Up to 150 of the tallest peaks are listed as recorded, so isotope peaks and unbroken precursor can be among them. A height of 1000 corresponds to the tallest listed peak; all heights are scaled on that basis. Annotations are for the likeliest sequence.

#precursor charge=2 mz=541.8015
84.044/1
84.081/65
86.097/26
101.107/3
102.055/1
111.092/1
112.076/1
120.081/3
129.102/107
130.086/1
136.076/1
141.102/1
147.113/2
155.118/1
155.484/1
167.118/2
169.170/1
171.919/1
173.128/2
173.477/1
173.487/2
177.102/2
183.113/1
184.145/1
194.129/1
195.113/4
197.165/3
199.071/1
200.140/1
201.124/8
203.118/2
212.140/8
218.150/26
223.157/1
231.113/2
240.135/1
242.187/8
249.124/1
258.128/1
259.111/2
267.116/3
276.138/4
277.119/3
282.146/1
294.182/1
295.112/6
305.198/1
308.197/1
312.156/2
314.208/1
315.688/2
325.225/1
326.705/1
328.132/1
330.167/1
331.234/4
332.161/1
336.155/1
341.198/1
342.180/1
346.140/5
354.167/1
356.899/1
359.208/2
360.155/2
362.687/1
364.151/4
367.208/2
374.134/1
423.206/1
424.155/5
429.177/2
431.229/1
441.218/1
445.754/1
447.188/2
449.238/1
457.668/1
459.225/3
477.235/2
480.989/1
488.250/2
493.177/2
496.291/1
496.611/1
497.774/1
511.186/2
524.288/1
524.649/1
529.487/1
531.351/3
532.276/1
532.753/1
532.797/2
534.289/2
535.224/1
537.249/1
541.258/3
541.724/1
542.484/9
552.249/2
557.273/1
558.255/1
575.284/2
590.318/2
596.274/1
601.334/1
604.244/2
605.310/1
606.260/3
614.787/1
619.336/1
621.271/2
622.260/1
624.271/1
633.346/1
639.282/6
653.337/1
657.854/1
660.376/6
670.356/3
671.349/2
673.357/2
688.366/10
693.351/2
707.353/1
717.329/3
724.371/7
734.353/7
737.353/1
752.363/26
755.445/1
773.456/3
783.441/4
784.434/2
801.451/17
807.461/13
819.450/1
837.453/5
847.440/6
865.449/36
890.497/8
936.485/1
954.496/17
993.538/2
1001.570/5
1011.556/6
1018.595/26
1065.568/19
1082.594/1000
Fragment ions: [(218.150, "y(2)+ +KA"), (331.234, "y(3)+ +L"), (531.351, "y(5)+ +SI"), (807.461, "y(7)+ +FE"), (954.496, "y(8)+ +M(ox)"), (276.138, "b(2)+ +KM(ox)"), (423.206, "b(3)+ +F"), (552.249, "b(4)+ +E"), (639.282, "b(5)+ +S"), (752.363, "b(6)+ +I"), (865.449, "b(7)+ +L"), (993.538, "b(8)+ +K"), (200.140, "y(2)-H2O+"), (201.124, "y(2)-NH3+"), (314.208, "y(3)-NH3+"), (890.497, "y(8)-CH4SO+"), (936.485, "y(8)-H2O+"), (212.140, "b(2)-CH4SO+"), (258.128, "b(2)-H2O+"), (259.111, "b(2)-NH3+"), (359.208, "b(3)-CH4SO+"), (488.250, "b(4)-CH4SO+"), (535.224, "b(4)-NH3+"), (575.284, "b(5)-CH4SO+"), (621.271, "b(5)-H2O+"), (622.260, "b(5)-NH3+"), (688.366, "b(6)-CH4SO+"), (734.353, "b(6)-H2O+"), (801.451, "b(7)-CH4SO+"), (847.440, "b(7)-H2O+"), (101.107, "a(1)+"), (724.371, "a(6)+"), (837.453, "a(7)+"), (532.797, "prec-H2O++"), (1082.594, "prec+"), (84.044, "Imm-E-H2O"), (84.081, "Imm-K-NH3"), (86.097, "Imm-L/I"), (102.055, "Imm-E"), (120.081, "Imm-F")]
Sequence: KM(ox)FESILKA, very likely
Theoretical neutral mass: 1081.5842 Da
Bond coverage: 8 of 8
Measured neutral mass: 1081.588 Da
Residues whose order the peaks leave open: none

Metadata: The specimen is from Homo sapiens. Sample details: run type: fraction series; strain: SK-N-MC expressing HLA-A*02:01; material: cells; health: Ewing sarcoma; treatment: untreated; extract: HLA class I peptides (bb7.2 immunoprecipitation); fraction: 3. The peptides under study were measured in the absence of a protease digestion step. Measured on Orbitrap Fusion.